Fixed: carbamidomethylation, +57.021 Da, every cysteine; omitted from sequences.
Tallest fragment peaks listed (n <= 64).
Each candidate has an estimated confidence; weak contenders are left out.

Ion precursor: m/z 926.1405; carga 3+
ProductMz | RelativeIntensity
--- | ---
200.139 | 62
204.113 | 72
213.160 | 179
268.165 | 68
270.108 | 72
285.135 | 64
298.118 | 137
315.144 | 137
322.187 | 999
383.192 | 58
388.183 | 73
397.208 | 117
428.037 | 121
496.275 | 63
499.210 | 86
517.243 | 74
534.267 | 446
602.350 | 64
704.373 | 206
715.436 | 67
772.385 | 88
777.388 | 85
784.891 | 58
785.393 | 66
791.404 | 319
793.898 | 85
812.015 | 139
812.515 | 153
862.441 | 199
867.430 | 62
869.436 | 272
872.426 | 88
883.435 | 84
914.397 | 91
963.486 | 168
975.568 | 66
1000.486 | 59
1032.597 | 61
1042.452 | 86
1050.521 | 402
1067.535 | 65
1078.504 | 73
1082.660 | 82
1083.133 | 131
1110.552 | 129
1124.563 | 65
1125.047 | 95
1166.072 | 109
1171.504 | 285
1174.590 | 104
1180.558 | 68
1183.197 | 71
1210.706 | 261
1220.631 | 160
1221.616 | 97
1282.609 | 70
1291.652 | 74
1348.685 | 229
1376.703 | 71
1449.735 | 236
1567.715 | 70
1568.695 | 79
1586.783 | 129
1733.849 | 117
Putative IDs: unassigned
Observed mass: 2775.400 Da

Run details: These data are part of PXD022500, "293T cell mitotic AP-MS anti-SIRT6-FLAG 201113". organism=Homo sapiens. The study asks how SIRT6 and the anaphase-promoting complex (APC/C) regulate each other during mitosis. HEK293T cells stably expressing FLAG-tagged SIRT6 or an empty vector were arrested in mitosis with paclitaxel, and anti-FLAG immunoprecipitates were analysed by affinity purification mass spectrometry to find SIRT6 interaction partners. Sample conditions: strain: HEK293T; material: cells; treatment: paclitaxel (mitotic arrest); time: mitosis; medium: DMEM with 10% fetal bovine serum; extract: anti-FLAG immunoprecipitation, in-gel digest. The protease here was trypsin. Run on Q Exactive HF, fragmented with HCD.